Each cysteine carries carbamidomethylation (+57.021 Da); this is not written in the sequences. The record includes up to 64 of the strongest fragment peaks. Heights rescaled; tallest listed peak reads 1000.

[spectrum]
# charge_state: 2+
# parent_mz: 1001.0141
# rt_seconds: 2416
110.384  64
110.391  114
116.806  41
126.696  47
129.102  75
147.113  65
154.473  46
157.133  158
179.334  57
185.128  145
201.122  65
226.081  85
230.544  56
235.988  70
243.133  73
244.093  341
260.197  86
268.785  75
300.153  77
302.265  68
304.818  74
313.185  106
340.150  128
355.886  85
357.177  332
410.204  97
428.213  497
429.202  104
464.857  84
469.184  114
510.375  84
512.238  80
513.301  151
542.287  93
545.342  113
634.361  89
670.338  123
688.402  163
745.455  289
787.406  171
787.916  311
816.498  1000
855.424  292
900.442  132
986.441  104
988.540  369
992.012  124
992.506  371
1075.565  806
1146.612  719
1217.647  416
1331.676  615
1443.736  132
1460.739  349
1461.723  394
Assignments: [(157.133, "a2"), (185.128, "b2"), (201.122, "internal TV"), (243.133, "internal LE"), (244.093, "internal QD"), (260.197, "y2"), (313.185, "b3"), (357.177, "internal LQD"), (410.204, "b4-H2O"), (428.213, "b4"), (545.342, "y4"), (670.338, "b6"), (745.455, "y6"), (787.406, "y15^2"), (816.498, "y7"), (855.424, "b8"), (900.442, "y17-NH3^2"), (988.540, "y9"), (992.012, "parent-H2O^2"), (992.506, "parent-NH3^2"), (1075.565, "y10"), (1146.612, "y11"), (1217.647, "y12"), (1331.676, "y13"), (1460.739, "y14")]
Proposed peptide: ALQDLENAASGDATVRQ(+0.98)KI (99%)
Calculated mass: 2000.0174 Da
Explained intensity: 71%
Protein match: Regulation of nuclear pre-mRNA domain-containing protein 1B (RPRD1B, Q9NQG5)
Residues: 183-201
Neutral mass: 2000.014 Da
Residues the ladder does not order: A1-L2, G11-D12, T14-V15, R16-Q17, K18-I19

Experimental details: The sample under study is from Homo sapiens. Fragmentation technique: HCD.